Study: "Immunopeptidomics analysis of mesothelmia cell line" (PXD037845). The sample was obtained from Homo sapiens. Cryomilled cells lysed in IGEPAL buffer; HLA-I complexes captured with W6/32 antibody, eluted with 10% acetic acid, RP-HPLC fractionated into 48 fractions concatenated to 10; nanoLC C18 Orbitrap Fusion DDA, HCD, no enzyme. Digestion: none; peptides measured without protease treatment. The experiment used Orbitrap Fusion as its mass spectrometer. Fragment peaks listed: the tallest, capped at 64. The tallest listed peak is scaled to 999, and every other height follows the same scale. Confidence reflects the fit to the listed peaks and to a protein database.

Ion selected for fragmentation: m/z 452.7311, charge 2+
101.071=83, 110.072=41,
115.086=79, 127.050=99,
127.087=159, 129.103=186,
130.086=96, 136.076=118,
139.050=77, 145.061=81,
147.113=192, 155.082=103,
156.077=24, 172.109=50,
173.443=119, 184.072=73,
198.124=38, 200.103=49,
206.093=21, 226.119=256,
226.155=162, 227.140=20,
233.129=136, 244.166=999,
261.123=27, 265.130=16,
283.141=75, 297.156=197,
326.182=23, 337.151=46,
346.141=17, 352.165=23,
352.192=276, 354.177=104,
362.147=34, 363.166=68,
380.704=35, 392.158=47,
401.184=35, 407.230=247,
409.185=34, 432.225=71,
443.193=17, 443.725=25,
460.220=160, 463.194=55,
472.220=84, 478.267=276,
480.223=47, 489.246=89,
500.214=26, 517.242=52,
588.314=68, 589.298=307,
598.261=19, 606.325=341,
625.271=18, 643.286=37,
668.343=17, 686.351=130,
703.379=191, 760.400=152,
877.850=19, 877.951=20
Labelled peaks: {"imm. Q": 101.071, "b(2)-H2O": 127.050, "internal-GP-CO": 127.087, "y(1)-H2O": 129.103, "y(1)-NH3": 130.086, "imm. Y": 136.076, "b(2)": 145.061, "y(1)": 147.113, "internal-GP": 155.082, "internal-QA-CO": 172.109, "b(3)-H2O": 184.072, "internal-PQ-CO": 198.124, "internal-QA": 200.103, "internal-PQ": 226.119, "y(2)-H2O": 226.155, "y(2)-NH3": 227.140, "internal-YP-CO": 233.129, "y(2)": 244.166, "internal-YP": 261.123, "internal-GPQ": 283.141, "internal-PQA": 297.156, "y(6)^2": 352.192, "internal-GPQA": 354.177, "internal-QAY": 363.166, "y(7)^2": 380.704, "y(3)": 407.230, "b(5)-H2O": 409.185, "prec-H2O^2": 443.725, "internal-PQAY": 460.220, "y(4)": 478.267, "b(6)-H2O": 480.223, "y(5)-NH3": 589.298, "y(5)": 606.325, "b(7)-H2O": 643.286, "y(6)-NH3": 686.351, "y(6)": 703.379, "y(7)": 760.400}
Sequence: GSGPQAYPK, almost certain, 99%
Elemental formula: C40H61N11O13; Theoretical neutral mass: 903.4450 Da; Bonds covered: 7 of 8; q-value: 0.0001; Measured neutral mass: 903.448 Da